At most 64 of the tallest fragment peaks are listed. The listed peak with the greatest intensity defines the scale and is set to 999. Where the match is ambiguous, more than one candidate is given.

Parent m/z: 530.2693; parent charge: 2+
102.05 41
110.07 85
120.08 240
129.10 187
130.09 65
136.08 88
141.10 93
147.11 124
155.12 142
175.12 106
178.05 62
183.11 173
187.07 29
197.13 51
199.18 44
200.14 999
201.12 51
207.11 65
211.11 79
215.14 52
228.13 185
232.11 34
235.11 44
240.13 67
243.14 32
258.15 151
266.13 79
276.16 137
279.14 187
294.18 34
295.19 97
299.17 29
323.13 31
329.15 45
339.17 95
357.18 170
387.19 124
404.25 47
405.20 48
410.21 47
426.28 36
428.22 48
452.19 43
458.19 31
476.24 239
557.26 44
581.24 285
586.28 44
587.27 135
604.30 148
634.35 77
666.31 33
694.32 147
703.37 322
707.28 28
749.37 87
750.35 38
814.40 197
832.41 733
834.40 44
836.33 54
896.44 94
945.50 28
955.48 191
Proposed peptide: NIEVQAEEK
Confidence: 99%
PTMs: none | Chemical formula: C44H74N12O18 | Mass error: -0.3 ppm | Share of listed intensity explained: 58% | Source protein: Zinc finger CCHC domain-containing protein 7 (Zcchc7, B1AX39) | Residues: 106-114 | Precursor neutral mass: 1058.524 Da | Residues whose order the peaks leave open: none
Fragment assignments:
102.05 41 imm. E
110.07 85 ?
120.08 240 ?
129.10 187 y1-H2O
130.09 65 y1-NH3
136.08 88 ?
141.10 93 ?
147.11 124 y1
155.12 142 ?
175.12 106 ?
178.05 62 ?
183.11 173 ?
187.07 29 ?
197.13 51 ?
199.18 44 ?
200.14 999 a2
201.12 51 ?
207.11 65 ?
211.11 79 b2-NH3
215.14 52 ?
228.13 185 b2
232.11 34 ?
235.11 44 ?
240.13 67 ?
243.14 32 ?
258.15 151 y2-H2O
266.13 79 ?
276.16 137 y2
279.14 187 ?
294.18 34 ?
295.19 97 ?
299.17 29 internal VQA
323.13 31 ?
329.15 45 internal QAE
339.17 95 b3-H2O
357.18 170 b3
387.19 124 y3-H2O
404.25 47 ?
405.20 48 y3
410.21 47 ?
426.28 36 ?
428.22 48 internal EVQA
452.19 43 ?
458.19 31 internal QAEE
476.24 239 y4
557.26 44 ?
581.24 285 ?
586.28 44 y5-H2O
587.27 135 y5-NH3
604.30 148 y5
634.35 77 ?
666.31 33 ?
694.32 147 ?
703.37 322 y6
707.28 28 ?
749.37 87 ?
750.35 38 ?
814.40 197 y7-H2O
832.41 733 y7
834.40 44 ?
836.33 54 ?
896.44 94 ?
945.50 28 y8
955.48 191 ?

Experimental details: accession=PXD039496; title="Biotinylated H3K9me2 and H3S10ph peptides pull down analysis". Sample origin: Mus musculus. The sample: strain: EGFP-SSC cell line; material: spermatogonial stem cell lysate; treatment: H3K9me2 peptide bait; time: 48 h differentiation co-culture; extract: biotin-streptavidin peptide pull-down, on-bead digest. Protein digestion was performed with trypsin. Recorded on Orbitrap Fusion Lumos. Fragment peaks have been charge-reduced to 1+ wherever their charge could be determined.